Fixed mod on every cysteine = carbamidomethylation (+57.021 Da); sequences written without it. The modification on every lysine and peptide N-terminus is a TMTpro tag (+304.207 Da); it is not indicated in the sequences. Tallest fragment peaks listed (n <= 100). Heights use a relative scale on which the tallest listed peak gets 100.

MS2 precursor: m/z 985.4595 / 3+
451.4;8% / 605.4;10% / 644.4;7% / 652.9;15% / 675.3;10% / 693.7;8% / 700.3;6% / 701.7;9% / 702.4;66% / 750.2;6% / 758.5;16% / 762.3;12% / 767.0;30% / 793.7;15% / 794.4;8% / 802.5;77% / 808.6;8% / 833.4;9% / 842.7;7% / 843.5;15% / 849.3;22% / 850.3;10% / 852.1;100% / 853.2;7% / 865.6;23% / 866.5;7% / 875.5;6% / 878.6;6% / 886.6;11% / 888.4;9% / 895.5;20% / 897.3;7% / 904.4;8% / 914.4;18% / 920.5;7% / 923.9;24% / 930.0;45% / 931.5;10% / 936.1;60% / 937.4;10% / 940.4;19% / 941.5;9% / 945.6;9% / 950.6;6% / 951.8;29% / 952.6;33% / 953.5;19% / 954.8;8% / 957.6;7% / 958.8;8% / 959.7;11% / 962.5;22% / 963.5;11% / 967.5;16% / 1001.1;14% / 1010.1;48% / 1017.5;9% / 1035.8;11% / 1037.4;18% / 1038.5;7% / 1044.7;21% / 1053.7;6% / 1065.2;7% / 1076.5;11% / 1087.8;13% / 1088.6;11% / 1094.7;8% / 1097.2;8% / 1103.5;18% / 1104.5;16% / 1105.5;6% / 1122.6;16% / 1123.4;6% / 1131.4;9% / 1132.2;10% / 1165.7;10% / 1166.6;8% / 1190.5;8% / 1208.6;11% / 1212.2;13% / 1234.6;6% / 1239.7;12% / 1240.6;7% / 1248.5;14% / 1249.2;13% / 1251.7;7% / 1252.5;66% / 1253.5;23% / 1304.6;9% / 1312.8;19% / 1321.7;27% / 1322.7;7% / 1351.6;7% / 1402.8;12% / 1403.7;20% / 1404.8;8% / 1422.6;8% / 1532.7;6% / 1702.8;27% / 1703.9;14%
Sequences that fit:
1) NSVDELNNNVEAVSQTSSSSFQYM, almost certain, 99%
Theoretical neutral mass: 2953.3572 Da | Error: -0.2 ppm | Source protein: Fibrinogen beta chain (FGB, P02675) | Position in protein: 125-148
Annotated peaks: 675.3 = y5+, 762.3 = y6+, 849.3 = y7+, 1037.4 = y9+, 1252.5 = y11+, 1351.6 = y12+, 1422.6 = y13+, 605.4 = b3+, 962.5 = b6+, 1076.5 = b7+, 1190.5 = b8+, 1304.6 = b9+, 1403.7 = b10+, 1532.7 = b11+, 767.0 = b11++, 802.5 = b12++, 1702.8 = b13+, 852.1 = b13++, 895.5 = b14++, 959.7 = b15++, 1010.1 = b16++, 1053.7 = b17++, 1097.2 = b18++, 1321.7 = b22++, 1234.6 = y11-H2O+, 886.6 = b14-H2O++, 950.6 = b15-H2O++, 1001.1 = b16-H2O++, 1248.5 = b21-H2O++, 702.4 = b10++ or b4-H2O+, 1044.7 = b17-H2O++ or y19-H2O++, 850.3 = y7+ M+1, 963.5 = b6+ M+1, 1038.5 = y9+ M+1, 1253.5 = y11+ M+1, 1404.8 = b10+ M+1, 1703.9 = b13+ M+1

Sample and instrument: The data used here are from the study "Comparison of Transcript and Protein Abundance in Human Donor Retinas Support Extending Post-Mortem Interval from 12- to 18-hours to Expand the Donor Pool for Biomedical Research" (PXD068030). This one is from Homo sapiens. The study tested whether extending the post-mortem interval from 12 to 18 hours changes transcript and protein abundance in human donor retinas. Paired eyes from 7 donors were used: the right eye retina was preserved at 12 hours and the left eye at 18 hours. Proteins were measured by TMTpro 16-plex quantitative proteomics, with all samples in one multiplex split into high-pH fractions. Sample conditions: material: retina (macular punch inferior to fovea); mixed in multiplex: post-mortem interval 12 h and 18 h, 7 donors; fraction: high pH fraction 21% acetonitrile. The proteins underwent trypsin digestion. The mass spectrometer used was Orbitrap Eclipse, with CID as the fragmentation method. Fragment masses are of low resolution, good to about 0.5 m/z.